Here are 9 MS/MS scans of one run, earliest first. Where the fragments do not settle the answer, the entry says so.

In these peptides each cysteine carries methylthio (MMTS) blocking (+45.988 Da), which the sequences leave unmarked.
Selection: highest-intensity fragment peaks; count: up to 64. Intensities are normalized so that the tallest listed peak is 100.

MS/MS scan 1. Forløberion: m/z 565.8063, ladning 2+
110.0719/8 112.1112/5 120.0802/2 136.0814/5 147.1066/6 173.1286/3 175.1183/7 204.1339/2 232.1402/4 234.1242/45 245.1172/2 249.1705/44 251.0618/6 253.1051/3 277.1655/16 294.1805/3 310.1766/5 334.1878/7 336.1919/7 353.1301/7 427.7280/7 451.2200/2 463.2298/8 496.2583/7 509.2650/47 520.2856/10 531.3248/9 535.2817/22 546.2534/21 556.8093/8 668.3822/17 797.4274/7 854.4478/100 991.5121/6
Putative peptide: [+26.0157]-IHGEHSVIGR
Certainty: 85%
Next best: n/a
Mods: an acetaldehyde adduct on the N-terminus; Theoretical neutral mass: 1129.5992 Da; Precursor error: -1.1 ppm; Matched intensity: 55%; Observed mass: 1129.598 Da
Interpreted peaks:
110.0719/8(immonium H) 112.1112/5(a(1)) 120.0802/2(?) 136.0814/5(?) 147.1066/6(?) 173.1286/3(?) 175.1183/7(y(1)) 204.1339/2(?) 232.1402/4(y(2)) 234.1242/45(?) 245.1172/2(?) 249.1705/44(a(2)) 251.0618/6(?) 253.1051/3(?) 277.1655/16(b(2)) 294.1805/3(?) 310.1766/5(?) 334.1878/7(b(3)) 336.1919/7(?) 353.1301/7(?) 427.7280/7(y(8)^2) 451.2200/2(?) 463.2298/8(b(4)) 496.2583/7(y(9)^2) 509.2650/47(?) 520.2856/10(?) 531.3248/9(y(5)) 535.2817/22(?) 546.2534/21(?) 556.8093/8(?) 668.3822/17(y(6)) 797.4274/7(y(7)) 854.4478/100(y(8)) 991.5121/6(y(9))

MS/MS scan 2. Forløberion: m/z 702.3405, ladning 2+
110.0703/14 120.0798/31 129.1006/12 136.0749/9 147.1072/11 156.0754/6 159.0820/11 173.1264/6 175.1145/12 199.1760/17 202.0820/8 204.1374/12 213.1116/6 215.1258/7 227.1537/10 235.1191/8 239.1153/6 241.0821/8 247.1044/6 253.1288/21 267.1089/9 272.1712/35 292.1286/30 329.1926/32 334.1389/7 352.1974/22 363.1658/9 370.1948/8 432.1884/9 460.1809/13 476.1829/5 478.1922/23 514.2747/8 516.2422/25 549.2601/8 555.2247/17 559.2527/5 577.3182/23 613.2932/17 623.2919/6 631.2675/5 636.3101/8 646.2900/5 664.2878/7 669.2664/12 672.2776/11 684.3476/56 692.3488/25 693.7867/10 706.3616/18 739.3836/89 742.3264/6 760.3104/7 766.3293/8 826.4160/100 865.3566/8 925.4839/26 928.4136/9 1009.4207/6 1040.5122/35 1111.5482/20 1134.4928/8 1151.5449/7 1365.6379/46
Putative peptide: SGFADVSPQGQPGR selected as M+1
Certainty: 99%
Next best: n/a
Mods: none; Theoretical neutral mass: 1401.6637 Da; Matched intensity: 43%; Observed mass: 1402.666 Da (M+1 peak)
Interpreted peaks:
110.0703/14(?) 120.0798/31(immonium F) 129.1006/12(?) 136.0749/9(?) 147.1072/11(?) 156.0754/6(?) 159.0820/11(?) 173.1264/6(?) 175.1145/12(?) 199.1760/17(?) 202.0820/8(?) 204.1374/12(?) 213.1116/6(?) 215.1258/7(?) 227.1537/10(?) 235.1191/8(?) 239.1153/6(?) 241.0821/8(?) 247.1044/6(?) 253.1288/21(?) 267.1089/9(?) 272.1712/35(?) 292.1286/30(b(3)) 329.1926/32(y(3)) 334.1389/7(int. FAD) 352.1974/22(?) 363.1658/9(b(4)) 370.1948/8(y(7)^2) 432.1884/9(?) 460.1809/13(b(5)-18) 476.1829/5(?) 478.1922/23(b(5)) 514.2747/8(y(5)) 516.2422/25(?) 549.2601/8(?) 555.2247/17(?) 559.2527/5(b(6)-18) 577.3182/23(?) 613.2932/17(?) 623.2919/6(?) 631.2675/5(?) 636.3101/8(?) 646.2900/5(?) 664.2878/7(b(7)) 669.2664/12(?) 672.2776/11(?) 684.3476/56(?) 692.3488/25(?) 693.7867/10(?) 706.3616/18(?) 739.3836/89(y(7)) 742.3264/6(?) 760.3104/7(?) 766.3293/8(?) 826.4160/100(y(8)) 865.3566/8(?) 925.4839/26(y(9)) 928.4136/9(b(10)-18) 1009.4207/6(?) 1040.5122/35(y(10)) 1111.5482/20(y(11)) 1134.4928/8(?) 1151.5449/7(?) 1365.6379/46(?)

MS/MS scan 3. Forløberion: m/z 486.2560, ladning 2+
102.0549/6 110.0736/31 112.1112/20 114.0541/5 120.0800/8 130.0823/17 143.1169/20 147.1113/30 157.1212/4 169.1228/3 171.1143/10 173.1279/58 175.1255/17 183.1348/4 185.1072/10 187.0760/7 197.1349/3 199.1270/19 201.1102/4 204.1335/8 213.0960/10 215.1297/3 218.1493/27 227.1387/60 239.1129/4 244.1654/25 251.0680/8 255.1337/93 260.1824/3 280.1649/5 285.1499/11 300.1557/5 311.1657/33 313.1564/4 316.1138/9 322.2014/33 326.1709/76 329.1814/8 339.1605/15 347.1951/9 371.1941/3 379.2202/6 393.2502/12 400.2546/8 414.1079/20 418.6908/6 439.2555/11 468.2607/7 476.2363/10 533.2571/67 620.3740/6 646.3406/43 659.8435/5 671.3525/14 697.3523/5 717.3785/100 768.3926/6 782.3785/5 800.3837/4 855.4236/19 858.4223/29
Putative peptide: [+26.0157]-IDALGEEAK
Certainty: 70%
Next best: n/a
Observed mass: 970.497 Da
Interpreted peaks:
102.0549/6(immonium E) 110.0736/31(?) 112.1112/20(a(1)) 114.0541/5(?) 120.0800/8(?) 130.0823/17(?) 143.1169/20(int. LG-28) 147.1113/30(y(1)) 157.1212/4(?) 169.1228/3(?) 171.1143/10(int. LG) 173.1279/58(?) 175.1255/17(?) 183.1348/4(?) 185.1072/10(?) 187.0760/7(?) 197.1349/3(?) 199.1270/19(?) 201.1102/4(?) 204.1335/8(?) 213.0960/10(?) 215.1297/3(?) 218.1493/27(y(2)) 227.1387/60(a(2)) 239.1129/4(?) 244.1654/25(?) 251.0680/8(?) 255.1337/93(b(2)) 260.1824/3(?) 280.1649/5(?) 285.1499/11(?) 300.1557/5(int. DAL) 311.1657/33(?) 313.1564/4(?) 316.1138/9(int. GEE) 322.2014/33(?) 326.1709/76(b(3)) 329.1814/8(y(3)-18) 339.1605/15(?) 347.1951/9(y(3)) 371.1941/3(int. ALGE) 379.2202/6(?) 393.2502/12(?) 400.2546/8(?) 414.1079/20(?) 418.6908/6(?) 439.2555/11(b(4)) 468.2607/7(?) 476.2363/10(y(4)) 533.2571/67(y(5)) 620.3740/6(?) 646.3406/43(y(6)) 659.8435/5(?) 671.3525/14(?) 697.3523/5(?) 717.3785/100(y(7)) 768.3926/6(?) 782.3785/5(?) 800.3837/4(?) 855.4236/19(?) 858.4223/29(?)

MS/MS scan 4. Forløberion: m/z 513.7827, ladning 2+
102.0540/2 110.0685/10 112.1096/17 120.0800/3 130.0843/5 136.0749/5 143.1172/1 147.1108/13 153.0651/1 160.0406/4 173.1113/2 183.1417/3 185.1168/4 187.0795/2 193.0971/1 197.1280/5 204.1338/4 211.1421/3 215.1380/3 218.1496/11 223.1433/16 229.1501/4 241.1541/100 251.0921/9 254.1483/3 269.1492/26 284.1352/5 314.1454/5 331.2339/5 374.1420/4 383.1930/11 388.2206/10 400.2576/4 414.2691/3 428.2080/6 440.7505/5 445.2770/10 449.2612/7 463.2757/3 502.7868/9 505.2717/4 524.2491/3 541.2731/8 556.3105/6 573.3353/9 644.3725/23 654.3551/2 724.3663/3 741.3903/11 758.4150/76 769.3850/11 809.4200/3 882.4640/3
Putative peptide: [+26.0157]-ELNAQNLAK
Certainty: 85%
Next best: n/a
Mods: an acetaldehyde adduct on the N-terminus; Theoretical neutral mass: 1025.5506 Da; Precursor error: +0.3 ppm; Matched intensity: 66%; Observed mass: 1025.551 Da
Interpreted peaks:
102.0540/2(immonium E) 110.0685/10(?) 112.1096/17(?) 120.0800/3(?) 130.0843/5(y(1)-17) 136.0749/5(?) 143.1172/1(?) 147.1108/13(y(1)) 153.0651/1(?) 160.0406/4(?) 173.1113/2(?) 183.1417/3(?) 185.1168/4(?) 187.0795/2(?) 193.0971/1(?) 197.1280/5(?) 204.1338/4(?) 211.1421/3(?) 215.1380/3(?) 218.1496/11(y(2)) 223.1433/16(y(4)^2) 229.1501/4(?) 241.1541/100(a(2)) 251.0921/9(?) 254.1483/3(?) 269.1492/26(b(2)) 284.1352/5(?) 314.1454/5(int. NAQ) 331.2339/5(y(3)) 374.1420/4(?) 383.1930/11(b(3)) 388.2206/10(?) 400.2576/4(?) 414.2691/3(?) 428.2080/6(?) 440.7505/5(?) 445.2770/10(y(4)) 449.2612/7(?) 463.2757/3(?) 502.7868/9(?) 505.2717/4(prec-17^2) 524.2491/3(?) 541.2731/8(?) 556.3105/6(y(5)-17) 573.3353/9(y(5)) 644.3725/23(y(6)) 654.3551/2(?) 724.3663/3(?) 741.3903/11(y(7)-17) 758.4150/76(y(7)) 769.3850/11(?) 809.4200/3(b(7)) 882.4640/3(?)

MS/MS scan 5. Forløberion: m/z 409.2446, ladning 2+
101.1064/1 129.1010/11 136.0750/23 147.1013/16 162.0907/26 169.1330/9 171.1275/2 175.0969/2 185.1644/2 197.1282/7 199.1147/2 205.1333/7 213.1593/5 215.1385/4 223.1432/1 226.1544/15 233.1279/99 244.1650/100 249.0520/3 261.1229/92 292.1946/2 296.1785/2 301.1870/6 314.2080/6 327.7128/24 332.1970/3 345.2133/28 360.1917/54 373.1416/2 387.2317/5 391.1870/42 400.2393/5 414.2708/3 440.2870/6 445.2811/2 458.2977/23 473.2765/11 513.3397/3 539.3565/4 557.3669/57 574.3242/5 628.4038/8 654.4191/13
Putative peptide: M[+15.9949]IVITPK
Certainty: 65%
Next best: M[+15.9949]VIITPK 10%
These differ by one swap of neighbours.
Observed mass: 816.475 Da
Interpreted peaks for the leading candidate:
101.1064/1(immonium K) 129.1010/11(y(1)-18) 136.0750/23(?) 147.1013/16(?) 162.0907/26(?) 169.1330/9(?) 171.1275/2(?) 175.0969/2(?) 185.1644/2(int. IV-28) 197.1282/7(b(2)-64) 199.1147/2(?) 205.1333/7(?) 213.1593/5(int. IV) 215.1385/4(int. IT) 223.1432/1(?) 226.1544/15(y(2)-18) 233.1279/99(a(2)) 244.1650/100(y(2)) 249.0520/3(?) 261.1229/92(b(2)) 292.1946/2(?) 296.1785/2(?) 301.1870/6(?) 314.2080/6(int. VIT) 327.7128/24(?) 332.1970/3(a(3)) 345.2133/28(y(3)) 360.1917/54(b(3)) 373.1416/2(?) 387.2317/5(?) 391.1870/42(?) 400.2393/5(prec-18^2) 414.2708/3(?) 440.2870/6(y(4)-18) 445.2811/2(a(4)) 458.2977/23(y(4)) 473.2765/11(b(4)) 513.3397/3(?) 539.3565/4(y(5)-18) 557.3669/57(y(5)) 574.3242/5(b(5)) 628.4038/8(?) 654.4191/13(?)

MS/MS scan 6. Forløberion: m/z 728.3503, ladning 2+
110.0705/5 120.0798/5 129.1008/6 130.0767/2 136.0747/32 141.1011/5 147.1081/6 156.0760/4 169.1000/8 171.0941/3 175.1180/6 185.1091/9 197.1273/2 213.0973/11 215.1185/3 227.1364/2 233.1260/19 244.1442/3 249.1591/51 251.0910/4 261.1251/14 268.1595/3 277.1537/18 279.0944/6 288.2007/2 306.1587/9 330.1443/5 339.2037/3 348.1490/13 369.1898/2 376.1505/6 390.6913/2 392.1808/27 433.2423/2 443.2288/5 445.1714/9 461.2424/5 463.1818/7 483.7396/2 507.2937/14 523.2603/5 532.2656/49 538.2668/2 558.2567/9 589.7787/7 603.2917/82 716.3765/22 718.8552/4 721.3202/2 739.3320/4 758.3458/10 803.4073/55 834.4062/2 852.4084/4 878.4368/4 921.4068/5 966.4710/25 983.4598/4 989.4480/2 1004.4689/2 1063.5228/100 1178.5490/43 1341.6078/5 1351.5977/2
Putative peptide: LYDPYSLPAEMR selected as M+1
Certainty: 90%
Next best: n/a
Mods: none; Theoretical neutral mass: 1453.6912 Da; Matched intensity: 76%; Observed mass: 1454.686 Da (M+1 peak)
Interpreted peaks:
110.0705/5(?) 120.0798/5(?) 129.1008/6(?) 130.0767/2(?) 136.0747/32(immonium Y) 141.1011/5(?) 147.1081/6(?) 156.0760/4(?) 169.1000/8(?) 171.0941/3(?) 175.1180/6(y(1)) 185.1091/9(?) 197.1273/2(?) 213.0973/11(?) 215.1185/3(?) 227.1364/2(?) 233.1260/19(int. PY-28) 244.1442/3(?) 249.1591/51(a(2)) 251.0910/4(?) 261.1251/14(int. PY) 268.1595/3(?) 277.1537/18(b(2)) 279.0944/6(?) 288.2007/2(?) 306.1587/9(y(2)) 330.1443/5(?) 339.2037/3(?) 348.1490/13(?) 369.1898/2(?) 376.1505/6(int. YDP) 390.6913/2(?) 392.1808/27(b(3)) 433.2423/2(?) 443.2288/5(?) 445.1714/9(?) 461.2424/5(int. PYSL) 463.1818/7(int. DPYS) 483.7396/2(y(8)^2) 507.2937/14(?) 523.2603/5(y(9)-18^2) 532.2656/49(y(9)^2) 538.2668/2(?) 558.2567/9(?) 589.7787/7(y(10)^2) 603.2917/82(y(5)) 716.3765/22(y(6)) 718.8552/4(?) 721.3202/2(b(6)-18) 739.3320/4(b(6)) 758.3458/10(?) 803.4073/55(y(7)) 834.4062/2(b(7)-18) 852.4084/4(b(7)) 878.4368/4(?) 921.4068/5(?) 966.4710/25(y(8)) 983.4598/4(?) 989.4480/2(?) 1004.4689/2(?) 1063.5228/100(y(9)) 1178.5490/43(y(10)) 1341.6078/5(y(11)) 1351.5977/2(?)

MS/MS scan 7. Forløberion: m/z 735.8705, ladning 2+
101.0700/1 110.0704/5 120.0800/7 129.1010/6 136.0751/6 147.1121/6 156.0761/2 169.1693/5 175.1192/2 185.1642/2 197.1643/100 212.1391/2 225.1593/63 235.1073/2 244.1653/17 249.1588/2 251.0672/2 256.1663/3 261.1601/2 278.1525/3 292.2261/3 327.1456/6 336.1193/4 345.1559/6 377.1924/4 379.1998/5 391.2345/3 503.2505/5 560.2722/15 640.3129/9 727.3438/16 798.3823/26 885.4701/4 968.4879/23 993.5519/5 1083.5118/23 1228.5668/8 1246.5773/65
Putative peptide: [+26.0157]-VVYDGLASGGFTMK
Certainty: 75%
Next best: n/a
Observed mass: 1469.726 Da
Interpreted peaks:
101.0700/1(?) 110.0704/5(?) 120.0800/7(immonium F) 129.1010/6(y(1)-18) 136.0751/6(immonium Y) 147.1121/6(y(1)) 156.0761/2(?) 169.1693/5(?) 175.1192/2(?) 185.1642/2(?) 197.1643/100(a(2)) 212.1391/2(?) 225.1593/63(b(2)) 235.1073/2(?) 244.1653/17(?) 249.1588/2(?) 251.0672/2(?) 256.1663/3(?) 261.1601/2(?) 278.1525/3(y(2)) 292.2261/3(?) 327.1456/6(?) 336.1193/4(int. YDG) 345.1559/6(?) 377.1924/4(?) 379.1998/5(y(3)) 391.2345/3(?) 503.2505/5(b(4)) 560.2722/15(b(5)) 640.3129/9(y(6)) 727.3438/16(y(7)) 798.3823/26(y(8)) 885.4701/4(?) 968.4879/23(y(10)) 993.5519/5(?) 1083.5118/23(y(11)) 1228.5668/8(y(12)-18) 1246.5773/65(y(12))

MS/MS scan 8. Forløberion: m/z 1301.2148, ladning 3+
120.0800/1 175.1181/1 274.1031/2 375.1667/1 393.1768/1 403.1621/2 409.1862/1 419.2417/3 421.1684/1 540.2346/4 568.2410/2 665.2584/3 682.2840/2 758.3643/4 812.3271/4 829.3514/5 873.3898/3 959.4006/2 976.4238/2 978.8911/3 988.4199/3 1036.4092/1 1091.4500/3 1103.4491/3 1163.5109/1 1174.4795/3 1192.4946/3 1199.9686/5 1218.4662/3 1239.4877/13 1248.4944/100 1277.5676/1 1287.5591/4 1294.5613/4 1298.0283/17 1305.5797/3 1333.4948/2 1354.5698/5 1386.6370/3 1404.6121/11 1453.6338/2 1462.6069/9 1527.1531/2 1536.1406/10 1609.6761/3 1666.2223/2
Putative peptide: ADSFFNFFDTIVPPTEDHKNEDDDDDDSHDLMR selected as M+2
Certainty: 99%
Next best: n/a
Mods: none; Theoretical neutral mass: 3898.6177 Da; Matched intensity: 90%; Observed mass: 3900.623 Da (M+2 peak)
Interpreted peaks:
120.0800/1(immonium F) 175.1181/1(y(1)) 274.1031/2(b(3)) 375.1667/1(?) 393.1768/1(a(4)) 403.1621/2(b(4)-18) 409.1862/1(int. FFN) 419.2417/3(y(3)) 421.1684/1(b(4)) 540.2346/4(?) 568.2410/2(b(5)) 665.2584/3(b(6)-17) 682.2840/2(b(6)) 758.3643/4(y(6)) 812.3271/4(b(7)-17) 829.3514/5(b(7)) 873.3898/3(y(7)) 959.4006/2(b(8)-17) 976.4238/2(b(8)) 978.8911/3(y(16)^2) 988.4199/3(y(8)) 1036.4092/1(y(17)^2) 1091.4500/3(b(9)) 1103.4491/3(y(9)) 1163.5109/1(?) 1174.4795/3(b(10)-18) 1192.4946/3(b(10)) 1199.9686/5(y(20)^2) 1218.4662/3(y(10)) 1239.4877/13(y(21)-18^2) 1248.4944/100(y(21)^2) 1277.5676/1(?) 1287.5591/4(b(11)-18) 1294.5613/4(?) 1298.0283/17(y(22)^2) 1305.5797/3(b(11)) 1333.4948/2(y(11)) 1354.5698/5(y(23)^2) 1386.6370/3(b(12)-18) 1404.6121/11(?) 1453.6338/2(?) 1462.6069/9(y(25)^2) 1527.1531/2(y(26)-18^2) 1536.1406/10(y(26)^2) 1609.6761/3(y(27)^2) 1666.2223/2(?)

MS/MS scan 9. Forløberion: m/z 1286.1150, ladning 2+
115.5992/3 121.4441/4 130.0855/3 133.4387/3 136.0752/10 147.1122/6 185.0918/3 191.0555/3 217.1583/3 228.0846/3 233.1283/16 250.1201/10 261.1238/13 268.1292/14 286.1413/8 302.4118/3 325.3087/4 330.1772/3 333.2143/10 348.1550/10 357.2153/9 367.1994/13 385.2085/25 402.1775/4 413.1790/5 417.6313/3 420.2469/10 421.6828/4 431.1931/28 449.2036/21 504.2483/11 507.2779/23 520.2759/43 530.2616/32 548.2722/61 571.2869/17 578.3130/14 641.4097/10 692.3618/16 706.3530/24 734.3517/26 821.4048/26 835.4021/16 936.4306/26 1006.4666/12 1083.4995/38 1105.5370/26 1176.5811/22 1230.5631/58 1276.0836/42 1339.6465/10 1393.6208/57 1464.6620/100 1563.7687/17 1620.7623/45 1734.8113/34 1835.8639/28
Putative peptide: YPSTVWTNGVAYFFDENASSSVK selected as M+2
Certainty: 90%
Next best: n/a
Mods: none; Theoretical neutral mass: 2568.1809 Da; Matched intensity: 88%; Observed mass: 2570.215 Da (M+2 peak)
Interpreted peaks:
115.5992/3(?) 121.4441/4(?) 130.0855/3(y(1)-17) 133.4387/3(?) 136.0752/10(immonium Y) 147.1122/6(y(1)) 185.0918/3(int. PS) 191.0555/3(?) 217.1583/3(?) 228.0846/3(?) 233.1283/16(a(2)) 250.1201/10(?) 261.1238/13(b(2)) 268.1292/14(int. PST-18) 286.1413/8(int. PST) 302.4118/3(?) 325.3087/4(?) 330.1772/3(?) 333.2143/10(y(3)) 348.1550/10(b(3)) 357.2153/9(?) 367.1994/13(?) 385.2085/25(int. PSTV) 402.1775/4(int. WTN) 413.1790/5(?) 417.6313/3(?) 420.2469/10(y(4)) 421.6828/4(?) 431.1931/28(b(4)-18) 449.2036/21(b(4)) 504.2483/11(?) 507.2779/23(y(5)) 520.2759/43(a(5)) 530.2616/32(b(5)-18) 548.2722/61(b(5)) 571.2869/17(int. PSTVW) 578.3130/14(y(6)) 641.4097/10(?) 692.3618/16(y(7)) 706.3530/24(?) 734.3517/26(b(6)) 821.4048/26(y(8)) 835.4021/16(b(7)) 936.4306/26(y(9)) 1006.4666/12(b(9)) 1083.4995/38(y(10)) 1105.5370/26(b(10)) 1176.5811/22(b(11)) 1230.5631/58(y(11)) 1276.0836/42(prec-18^2) 1339.6465/10(b(12)) 1393.6208/57(y(12)) 1464.6620/100(y(13)) 1563.7687/17(?) 1620.7623/45(y(15)) 1734.8113/34(y(16)) 1835.8639/28(y(17))

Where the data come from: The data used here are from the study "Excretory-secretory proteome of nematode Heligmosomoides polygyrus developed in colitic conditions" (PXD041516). organism=Heligmosomoides polygyrus bakeri. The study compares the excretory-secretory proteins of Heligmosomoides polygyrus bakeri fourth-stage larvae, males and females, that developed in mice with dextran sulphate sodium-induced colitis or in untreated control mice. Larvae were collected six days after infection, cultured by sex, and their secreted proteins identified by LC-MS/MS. L4 larvae collected 6 days post infection, cultured in vitro by sex; excretory-secretory proteins trypsin digested; LC-MS/MS on LTQ Orbitrap Elite (HCD); Mascot search against NCBInr Nematoda. The sample: material: excretory-secretory products; time: L4 stage (6 days post infection). Proteins were subjected to digestion with trypsin. What were the spectra measured on? LTQ Orbitrap Elite.